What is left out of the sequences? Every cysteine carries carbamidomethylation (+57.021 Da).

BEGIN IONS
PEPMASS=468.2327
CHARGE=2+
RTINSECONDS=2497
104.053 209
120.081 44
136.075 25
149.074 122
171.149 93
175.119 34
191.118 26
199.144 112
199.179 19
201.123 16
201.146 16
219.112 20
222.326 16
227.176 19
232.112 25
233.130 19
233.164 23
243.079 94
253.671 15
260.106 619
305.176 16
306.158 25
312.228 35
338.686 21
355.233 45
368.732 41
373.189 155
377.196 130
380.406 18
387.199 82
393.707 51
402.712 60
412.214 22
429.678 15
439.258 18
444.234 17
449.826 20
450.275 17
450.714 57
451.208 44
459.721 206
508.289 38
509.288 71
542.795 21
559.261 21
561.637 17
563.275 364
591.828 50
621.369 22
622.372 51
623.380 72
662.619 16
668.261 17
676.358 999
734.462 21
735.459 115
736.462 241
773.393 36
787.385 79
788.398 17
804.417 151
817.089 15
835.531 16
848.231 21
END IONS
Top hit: MQLWAMR
Certainty: firm
PTMs: none; Chemical formula: C41H66N12O9S2; Monoisotopic mass: 934.4517 Da; Share of listed intensity explained: 62%; Backbone bonds with an ion: 6 of 6; Stretches of unproven order: none
Assigned peaks: Imm-M = 104.053; y1 = 175.119; a2 = 232.112; b2-NH3 = 243.079; b2 = 260.106; y2 = 306.158; y5 2+ = 338.686; b3 = 373.189; y3 = 377.196; y6 2+ = 402.712; parent-NH3 2+ = 459.721; y4 = 563.275; y5 = 676.358; y6-NH3 = 787.385; y6 = 804.417

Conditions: Acquired with HCD fragmentation. These are synthetic peptides, not a digest.